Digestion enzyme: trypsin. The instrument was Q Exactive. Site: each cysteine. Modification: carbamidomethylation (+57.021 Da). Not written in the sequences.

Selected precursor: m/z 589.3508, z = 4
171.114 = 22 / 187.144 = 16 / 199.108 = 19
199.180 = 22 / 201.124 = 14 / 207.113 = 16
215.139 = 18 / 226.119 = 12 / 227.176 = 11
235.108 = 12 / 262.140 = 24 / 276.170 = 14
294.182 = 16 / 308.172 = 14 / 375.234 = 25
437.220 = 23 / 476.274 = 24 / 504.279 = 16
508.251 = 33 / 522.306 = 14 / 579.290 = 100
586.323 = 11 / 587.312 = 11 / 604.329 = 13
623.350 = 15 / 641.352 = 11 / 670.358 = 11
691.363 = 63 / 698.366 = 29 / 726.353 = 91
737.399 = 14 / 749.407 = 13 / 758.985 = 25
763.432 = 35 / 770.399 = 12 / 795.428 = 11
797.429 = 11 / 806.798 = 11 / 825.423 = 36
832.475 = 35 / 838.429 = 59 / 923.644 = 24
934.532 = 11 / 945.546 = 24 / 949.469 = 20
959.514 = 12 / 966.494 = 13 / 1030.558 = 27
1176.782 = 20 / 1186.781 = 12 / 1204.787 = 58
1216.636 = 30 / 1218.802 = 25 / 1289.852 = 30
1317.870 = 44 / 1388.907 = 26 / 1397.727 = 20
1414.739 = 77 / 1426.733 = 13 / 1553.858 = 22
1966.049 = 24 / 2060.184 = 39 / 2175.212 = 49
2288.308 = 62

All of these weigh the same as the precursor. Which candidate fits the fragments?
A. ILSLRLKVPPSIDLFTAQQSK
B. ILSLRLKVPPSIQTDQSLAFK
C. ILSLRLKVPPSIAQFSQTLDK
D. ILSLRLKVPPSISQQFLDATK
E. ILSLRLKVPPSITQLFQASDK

(C)
Matching b and y ions: 4 for A, 5 for B, 12 for C, 4 for D and 5 for E.

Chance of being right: 99%
Annotation: 199.180: a2 | 227.176: b2 | 262.140: y2 | 294.182: internal-VPP | 476.274: y4 | 586.323: y5-H2O | 587.312: y5-NH3 | 604.329: y5 | 691.363: y6 | 758.985: b14++ | 838.429: y7 | 923.644: b8 | 949.469: y8-NH3 | 966.494: y8 | 1176.782: a11 | 1186.781: b11-H2O | 1204.787: b11 | 1317.870: b12 | 1388.907: b13 | 1414.739: y13-NH3